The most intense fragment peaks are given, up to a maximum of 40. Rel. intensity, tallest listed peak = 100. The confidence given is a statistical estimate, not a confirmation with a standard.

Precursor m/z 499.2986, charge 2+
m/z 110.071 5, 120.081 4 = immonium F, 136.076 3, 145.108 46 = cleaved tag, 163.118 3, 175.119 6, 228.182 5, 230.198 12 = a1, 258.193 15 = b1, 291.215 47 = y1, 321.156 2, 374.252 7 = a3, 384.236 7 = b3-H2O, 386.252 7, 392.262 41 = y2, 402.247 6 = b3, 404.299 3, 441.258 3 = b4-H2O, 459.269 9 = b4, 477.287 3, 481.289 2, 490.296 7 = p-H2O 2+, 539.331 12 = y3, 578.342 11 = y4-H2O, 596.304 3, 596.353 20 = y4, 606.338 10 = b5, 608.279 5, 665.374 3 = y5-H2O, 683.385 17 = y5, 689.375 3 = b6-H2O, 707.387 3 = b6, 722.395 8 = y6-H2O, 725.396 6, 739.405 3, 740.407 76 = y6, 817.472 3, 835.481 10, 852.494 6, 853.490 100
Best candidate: (+144.10)-LGSGFTK(+144.10) (0.99)
PTMs: an iTRAQ 4-plex tag on the N-terminus and an iTRAQ 4-plex tag on K7
Share of listed intensity explained: 68%
Organism: Mus musculus
Neutral mass: 996.583 Da
Residues the ladder does not order: none

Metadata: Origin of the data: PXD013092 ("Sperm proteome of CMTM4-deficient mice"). Sample organism: Mus musculus. The sample: material: sperm; itraq mix: Cmtm4 knockout and wild type. The proteins underwent trypsin digestion. Analysis was carried out on Q Exactive.